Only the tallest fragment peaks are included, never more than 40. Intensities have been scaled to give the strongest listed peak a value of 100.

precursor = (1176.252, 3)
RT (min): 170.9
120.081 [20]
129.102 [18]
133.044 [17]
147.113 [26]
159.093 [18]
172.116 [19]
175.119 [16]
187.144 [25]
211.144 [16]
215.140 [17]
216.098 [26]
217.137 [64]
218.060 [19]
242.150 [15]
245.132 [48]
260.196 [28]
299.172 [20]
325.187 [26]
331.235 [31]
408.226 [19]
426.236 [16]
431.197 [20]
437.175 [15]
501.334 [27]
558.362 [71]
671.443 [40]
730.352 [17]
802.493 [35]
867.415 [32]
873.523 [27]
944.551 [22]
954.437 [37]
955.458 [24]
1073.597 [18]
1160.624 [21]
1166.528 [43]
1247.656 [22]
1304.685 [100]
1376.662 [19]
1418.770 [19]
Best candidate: MLADLWHSPDPLNTLGC[+57.0215]STIGSSEAAMLGGLALK (almost certain, 99%)
Modifications: carbamidomethylation on C17; Formula: C153H248N40O49S3; Intensity explained: 90%; Backbone bonds with an ion: 20 of 33; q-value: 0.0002; Source protein: Glutamate decarboxylase (gadB, B4EWN7); Organism: Proteus mirabilis; Precursor neutral mass: 3525.734 Da
Annotation:
m/z 129.102: y1-H2O
m/z 133.044: immonium C(cam)
m/z 147.113: y1
m/z 159.093: immonium W
m/z 187.144: int. TL-CO
m/z 211.144: int. PL
m/z 215.140: int. TL
m/z 216.098: int. NT
m/z 217.137: a2
m/z 218.060: int. GC[+57.0215]
m/z 242.150: int. GLA
m/z 245.132: b2
m/z 260.196: y2
m/z 299.172: int. GGLA
m/z 325.187: int. PLN
m/z 331.235: y3
m/z 426.236: int. PLNT
m/z 431.197: b4
m/z 437.175: int. HSPD
m/z 501.334: y5
m/z 558.362: y6
m/z 671.443: y7
m/z 730.352: b6
m/z 802.493: y8
m/z 867.415: b7
m/z 873.523: y9
m/z 944.551: y10
m/z 954.437: b8
m/z 1073.597: y11
m/z 1160.624: y12
m/z 1166.528: b10
m/z 1247.656: y13
m/z 1304.685: y14
m/z 1376.662: b12

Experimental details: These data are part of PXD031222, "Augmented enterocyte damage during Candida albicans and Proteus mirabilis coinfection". Organisms in this study: Candida albicans and Proteus mirabilis HI4320. Experimental condition: strain: HI4320; medium: KBM cell culture medium; treatment: none (unconditioned medium); time: 5 h. Cleaved with trypsin. The data come from Q Exactive HF.